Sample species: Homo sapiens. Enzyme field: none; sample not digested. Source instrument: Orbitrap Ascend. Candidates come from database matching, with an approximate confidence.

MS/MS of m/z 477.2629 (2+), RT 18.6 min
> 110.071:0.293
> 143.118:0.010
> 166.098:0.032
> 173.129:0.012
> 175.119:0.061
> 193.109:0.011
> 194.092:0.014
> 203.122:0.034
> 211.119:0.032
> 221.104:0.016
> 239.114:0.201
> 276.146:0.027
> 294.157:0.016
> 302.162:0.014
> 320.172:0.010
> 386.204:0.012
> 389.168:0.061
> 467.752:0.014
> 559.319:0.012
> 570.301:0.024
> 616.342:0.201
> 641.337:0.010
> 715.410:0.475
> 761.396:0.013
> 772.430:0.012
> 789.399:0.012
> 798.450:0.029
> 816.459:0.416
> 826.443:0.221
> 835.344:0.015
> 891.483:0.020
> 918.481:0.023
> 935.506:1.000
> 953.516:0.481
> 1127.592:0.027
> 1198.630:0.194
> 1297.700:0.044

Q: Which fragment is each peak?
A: y1 (175.12), y5 (559.32), y6 (616.34), y7 (715.41), y8 (816.46), b2 (239.11), y3-NH3 (386.20), y8-H2O (798.45), b2-H2O (221.10), b3-H2O (320.17), b8-H2O (761.40), a2 (211.12), p (953.52), imm H (110.07)

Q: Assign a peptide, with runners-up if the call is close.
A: HTVGGVVER
ID confidence: 99%
Not ruled out: n/a

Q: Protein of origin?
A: RELT-like protein 1 (RELL1, Q8IUW5), residues 181 to 189.

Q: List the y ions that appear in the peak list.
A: y1, y5, y6, y7 and y8.

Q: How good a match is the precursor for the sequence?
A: Computed m/z 477.2618, giving +2.3 ppm error.